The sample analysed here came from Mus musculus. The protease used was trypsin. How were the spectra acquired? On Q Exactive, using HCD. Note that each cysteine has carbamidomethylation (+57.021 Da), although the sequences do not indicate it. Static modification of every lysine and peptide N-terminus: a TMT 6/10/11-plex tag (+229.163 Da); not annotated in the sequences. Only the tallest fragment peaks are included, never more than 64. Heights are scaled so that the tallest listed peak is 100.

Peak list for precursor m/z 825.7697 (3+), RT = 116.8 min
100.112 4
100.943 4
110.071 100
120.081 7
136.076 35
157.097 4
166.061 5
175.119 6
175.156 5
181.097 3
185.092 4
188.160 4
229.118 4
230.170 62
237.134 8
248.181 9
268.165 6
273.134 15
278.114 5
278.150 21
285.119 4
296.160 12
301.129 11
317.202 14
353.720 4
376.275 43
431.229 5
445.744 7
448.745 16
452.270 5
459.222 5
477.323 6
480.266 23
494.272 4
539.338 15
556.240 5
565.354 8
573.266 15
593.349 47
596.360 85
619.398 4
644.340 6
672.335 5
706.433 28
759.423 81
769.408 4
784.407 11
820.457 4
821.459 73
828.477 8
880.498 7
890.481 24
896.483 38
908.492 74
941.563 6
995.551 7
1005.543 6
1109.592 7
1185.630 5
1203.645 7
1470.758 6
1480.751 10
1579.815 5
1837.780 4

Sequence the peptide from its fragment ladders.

A precursor at m/z 825.7697 with charge 3+ means a neutral mass of 2474.287 Da.

Start at 19.018 (water plus a proton) and follow the y series from the C-terminus:
y1 376.275: +357.257 = K(+229.16)
y2 539.338: +163.063 = Y
y3 596.360: +57.022 = G
y4 759.423: +163.063 = Y
y5 896.483: +137.060 = H
y6 995.551: +99.068 = V
y7 1109.592: +114.041 = N
y 1470.758: +361.166 = a stretch that the mass alone does not identify
MH+ exceeds the last y ion by 1004.54, corresponding to a stretch that the mass alone does not identify

With a proton (1.007) as the starting point, the b ladder from the N-terminus reads:
b1 317.202: +316.195 = S with the terminal +229.16
b2 480.266: +163.064 = Y
b3 593.349: +113.083 = L/I
b4 706.433: +113.084 = L/I
b5 821.459: +115.026 = D
b6 908.492: +87.033 = S
b7 1005.543: +97.051 = P
b9 1203.645: +198.102 = a gap consistent with P + T
b11 1480.751: +277.106 = a gap consistent with N + Y
b12 1579.815: +99.064 = V

Joining the ladders at b 1203.645 and y 1109.592: 163.06 = Y

Putting the steps together: SYLLDSP[gap 198.102]YNVHYGYK. This is not a full sequence. Mass does not tell L from I, so L stands for either.

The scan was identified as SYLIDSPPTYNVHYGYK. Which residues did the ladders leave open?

198.102 Da is PT, whose residues add up to 198.100.
The whole peptide comes to 2474.289 Da, against 2474.287 measured.

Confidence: very high
Assigned peaks: 376.275 y1, 539.338 y2, 596.360 y3, 759.423 y4, 896.483 y5, 448.745 y5 2+, 995.551 y6, 1109.592 y7, 1470.758 y10, 784.407 y11 2+, 317.202 b1, 480.266 b2, 593.349 b3, 706.433 b4, 821.459 b5, 908.492 b6, 1005.543 b7, 1203.645 b9, 1480.751 b11, 1579.815 b12, 890.481 b6-H2O, 1185.630 b9-H2O, 452.270 a2, 565.354 a3, 880.498 a6, 157.097 internal-SP-CO, 185.092 internal-SP, 229.118 internal-ID, 237.134 internal-VH, 273.134 internal-HY-CO, 278.114 internal-YN, 278.150 internal-PPT-H2O, 296.160 internal-PPT, 301.129 internal-HY, 459.222 internal-PPTY, 573.266 internal-PPTYN, 672.335 internal-PPTYNV, 110.071 immonium H, 136.076 immonium Y, 230.170 cleaved tag